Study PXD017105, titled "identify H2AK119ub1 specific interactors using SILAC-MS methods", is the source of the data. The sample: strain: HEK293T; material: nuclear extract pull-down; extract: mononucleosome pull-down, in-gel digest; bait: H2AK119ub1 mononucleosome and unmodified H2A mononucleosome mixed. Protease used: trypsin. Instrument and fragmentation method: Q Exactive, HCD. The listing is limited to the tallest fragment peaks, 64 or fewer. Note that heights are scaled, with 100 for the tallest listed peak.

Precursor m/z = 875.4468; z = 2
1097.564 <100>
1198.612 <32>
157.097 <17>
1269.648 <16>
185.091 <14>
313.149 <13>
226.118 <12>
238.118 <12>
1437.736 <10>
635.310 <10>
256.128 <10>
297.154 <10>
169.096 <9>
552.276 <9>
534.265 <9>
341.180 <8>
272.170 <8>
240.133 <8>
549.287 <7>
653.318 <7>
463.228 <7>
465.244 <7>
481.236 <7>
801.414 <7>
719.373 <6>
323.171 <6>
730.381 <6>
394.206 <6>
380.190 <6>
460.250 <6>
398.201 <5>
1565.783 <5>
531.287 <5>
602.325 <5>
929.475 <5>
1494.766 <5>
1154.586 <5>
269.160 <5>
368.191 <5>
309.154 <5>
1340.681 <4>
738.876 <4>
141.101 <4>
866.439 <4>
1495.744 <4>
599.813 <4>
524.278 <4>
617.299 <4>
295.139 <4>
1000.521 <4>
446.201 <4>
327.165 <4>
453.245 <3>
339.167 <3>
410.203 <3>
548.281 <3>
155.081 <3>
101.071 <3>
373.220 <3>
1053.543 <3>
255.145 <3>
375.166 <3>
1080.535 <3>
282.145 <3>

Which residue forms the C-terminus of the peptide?
Arginine (R).

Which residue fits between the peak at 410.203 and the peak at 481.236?
Observed difference: 71.033. Matching residue: alanine (A). Residue mass: 71.037.

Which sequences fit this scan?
{"SPAGPAATPAQAQAASTPR": "confident, 99%"}

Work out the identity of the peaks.
272.170 = y2, 373.220 = y3, 460.250 = y4, 531.287 = y5, 602.325 = y6, 730.381 = y7, 801.414 = y8, 929.475 = y9, 465.244 = y9(2+), 1000.521 = y10, 1097.564 = y11, 549.287 = y11(2+), 1198.612 = y12, 599.813 = y12(2+), 1269.648 = y13, 1340.681 = y14, 1437.736 = y15, 719.373 = y15(2+), 1494.766 = y16, 1565.783 = y17, 185.091 = b2, 256.128 = b3, 313.149 = b4, 410.203 = b5, 481.236 = b6, 552.276 = b7, 653.318 = b8, 255.145 = y2-NH3, 1080.535 = y11-NH3, 738.876 = y16-H2O(2+), 238.118 = b3-H2O, 295.139 = b4-H2O, 463.228 = b6-H2O, 534.265 = b7-H2O, 635.310 = b8-H2O, 157.097 = a2, 453.245 = a6, 524.278 = a7, 866.439 = parent-H2O(2+), 141.101 = internal-PA-CO, 155.081 = internal-GP, 169.096 = internal-PA, 226.118 = internal-PAG, 240.133 = internal-PAA, 297.154 = internal-PAQ, 323.171 = internal-PAGP, 341.180 = internal-PAAT, 368.191 = internal-PAQA, 394.206 = internal-PAGPA, 398.201 = internal-TPAQ, 101.071 = Imm-Q